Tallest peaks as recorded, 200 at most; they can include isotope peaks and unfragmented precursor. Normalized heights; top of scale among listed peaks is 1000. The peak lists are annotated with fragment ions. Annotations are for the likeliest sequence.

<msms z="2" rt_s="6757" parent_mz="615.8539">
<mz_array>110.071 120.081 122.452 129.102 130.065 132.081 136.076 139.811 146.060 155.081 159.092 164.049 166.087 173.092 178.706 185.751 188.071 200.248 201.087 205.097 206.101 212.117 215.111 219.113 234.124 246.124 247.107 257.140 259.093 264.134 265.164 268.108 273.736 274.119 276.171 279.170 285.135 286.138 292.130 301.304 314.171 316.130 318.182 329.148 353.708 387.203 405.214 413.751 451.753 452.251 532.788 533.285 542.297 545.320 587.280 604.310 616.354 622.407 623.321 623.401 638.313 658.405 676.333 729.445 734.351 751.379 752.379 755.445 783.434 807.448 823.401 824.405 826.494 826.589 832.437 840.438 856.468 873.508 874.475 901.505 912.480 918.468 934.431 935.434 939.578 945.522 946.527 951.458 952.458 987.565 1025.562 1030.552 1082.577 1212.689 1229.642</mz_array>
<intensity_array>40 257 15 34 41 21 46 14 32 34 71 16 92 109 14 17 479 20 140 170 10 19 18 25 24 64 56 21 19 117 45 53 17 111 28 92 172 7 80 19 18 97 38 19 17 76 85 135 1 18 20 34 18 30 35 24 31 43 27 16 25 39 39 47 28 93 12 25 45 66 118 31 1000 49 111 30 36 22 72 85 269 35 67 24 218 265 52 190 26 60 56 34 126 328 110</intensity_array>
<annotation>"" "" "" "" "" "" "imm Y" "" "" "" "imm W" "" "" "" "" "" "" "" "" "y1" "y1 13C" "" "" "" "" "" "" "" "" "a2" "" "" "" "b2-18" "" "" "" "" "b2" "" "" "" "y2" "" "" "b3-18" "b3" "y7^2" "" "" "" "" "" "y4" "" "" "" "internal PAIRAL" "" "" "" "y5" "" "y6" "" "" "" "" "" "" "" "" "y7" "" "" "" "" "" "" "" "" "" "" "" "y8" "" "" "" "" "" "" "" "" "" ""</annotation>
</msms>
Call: QYLPAIRALW
Est. probability: 99%
Molecular formula: C60H91N15O13
Monoisotopic mass: 1229.6921 Da
Mass error: +0.9 ppm
Intensity explained: 32%
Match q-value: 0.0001
Protein's organism: Homo sapiens
Precursor neutral mass: 1229.693 Da
Residues whose order the peaks leave open: Q1-Y2, R7-A8
Another precursor seems to contribute: FHISRLFYF (2+), giving y1 166.087, b2 285.135, y2 329.148, y6 832.437, b7 901.505, y7 945.522, y8 1082.577

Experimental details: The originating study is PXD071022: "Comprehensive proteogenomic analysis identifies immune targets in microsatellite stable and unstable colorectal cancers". The sample was obtained from Homo sapiens. Sample details: material: primary tumor tissue (sigmoid colon); clinical group: colon adenocarcinoma; extract: HLA class I peptides (W6/32 immunoprecipitation). Enzyme field: none; sample not digested. Instrument = Orbitrap Ascend.